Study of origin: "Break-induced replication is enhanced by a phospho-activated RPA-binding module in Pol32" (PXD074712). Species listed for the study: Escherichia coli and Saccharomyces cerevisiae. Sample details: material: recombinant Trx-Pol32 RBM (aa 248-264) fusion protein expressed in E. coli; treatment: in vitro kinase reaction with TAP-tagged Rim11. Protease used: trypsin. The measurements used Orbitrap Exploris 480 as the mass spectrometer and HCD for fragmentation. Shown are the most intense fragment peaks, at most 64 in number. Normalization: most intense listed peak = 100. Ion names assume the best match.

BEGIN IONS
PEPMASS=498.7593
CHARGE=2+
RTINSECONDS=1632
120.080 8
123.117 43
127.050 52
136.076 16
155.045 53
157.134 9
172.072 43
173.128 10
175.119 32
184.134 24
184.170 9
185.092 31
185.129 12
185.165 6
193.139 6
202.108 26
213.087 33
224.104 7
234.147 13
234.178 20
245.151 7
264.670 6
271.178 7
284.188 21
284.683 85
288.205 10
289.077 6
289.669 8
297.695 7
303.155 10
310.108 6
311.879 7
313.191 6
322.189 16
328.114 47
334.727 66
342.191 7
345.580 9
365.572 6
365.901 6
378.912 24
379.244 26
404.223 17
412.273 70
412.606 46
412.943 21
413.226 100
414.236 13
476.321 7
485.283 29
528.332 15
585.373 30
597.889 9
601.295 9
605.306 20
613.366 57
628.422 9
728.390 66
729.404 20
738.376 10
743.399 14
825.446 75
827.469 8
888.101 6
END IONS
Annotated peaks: b2-NH3 = 155.045, b2 = 172.072, y1 = 175.119, y2-NH3 = 271.178, y2 = 288.205, int(PDD) = 328.114, y7-H2O²⁺ = 404.223, y7²⁺ = 413.226, y5 = 613.366, y6 = 728.390, y7 = 825.446
Candidates:
1. GNPDDPLLR | near certain
Chemical formula: C42H69N13O15
Monoisotopic mass: 995.5036 Da
Mass error: +0.4 ppm
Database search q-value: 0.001
Protein: L-lysine 2,3-aminomutase (epmB, P39280)
Organism: Escherichia coli
Stretches of unproven order: G1-N2, D5-L7